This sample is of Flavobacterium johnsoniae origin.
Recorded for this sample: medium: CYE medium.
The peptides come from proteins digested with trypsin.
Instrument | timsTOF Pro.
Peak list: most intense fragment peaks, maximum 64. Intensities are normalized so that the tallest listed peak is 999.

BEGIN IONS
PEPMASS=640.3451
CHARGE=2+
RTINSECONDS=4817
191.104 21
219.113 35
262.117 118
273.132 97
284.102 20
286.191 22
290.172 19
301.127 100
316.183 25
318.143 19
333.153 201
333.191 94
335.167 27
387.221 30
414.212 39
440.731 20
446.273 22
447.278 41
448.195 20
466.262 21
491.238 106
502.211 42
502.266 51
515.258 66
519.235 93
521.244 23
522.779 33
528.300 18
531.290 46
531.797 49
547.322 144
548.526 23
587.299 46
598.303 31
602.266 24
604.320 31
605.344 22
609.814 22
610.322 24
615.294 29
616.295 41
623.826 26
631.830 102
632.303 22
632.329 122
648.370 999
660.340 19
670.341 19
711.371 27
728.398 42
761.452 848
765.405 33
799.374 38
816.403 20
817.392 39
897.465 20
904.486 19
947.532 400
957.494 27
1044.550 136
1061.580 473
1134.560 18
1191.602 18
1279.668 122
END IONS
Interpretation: AFNWITTLWK
How sure: secure, 99%
PTMs: none; Theoretical neutral mass: 1278.6761 Da; Share of listed intensity explained: 81%; Cleavages seen: 7 of 9; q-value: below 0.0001; Precursor neutral mass: 1278.676 Da; Order taken from the database: A1-F2, W9-K10
Fragment assignments: 648.370 is y5; 761.452 is y6; 1061.580 is y8; 947.532 is y7; 333.153 is b3; 547.322 is y4; 1044.550 is y8-NH3; 632.329 is p-NH3++ isotope; 262.117 is internal-FN; 491.238 is a4; 631.830 is p-NH3++; 301.127 is internal-NW; 273.132 is internal-NW-CO; 333.191 is y2; 519.235 is b4; 515.258 is internal-NWIT; 502.266 is internal-WITT; 531.290 is y8++; 502.211 is b4-NH3; 414.212 is internal-NWI; 817.392 is b7-NH3; 219.113 is b2; 522.779 is y8-NH3++; 615.294 is b5-NH3; 316.183 is internal-ITT; 446.273 is y3; 448.195 is internal-FNW; 816.403 is b7-H2O; 1191.602 is y9-NH3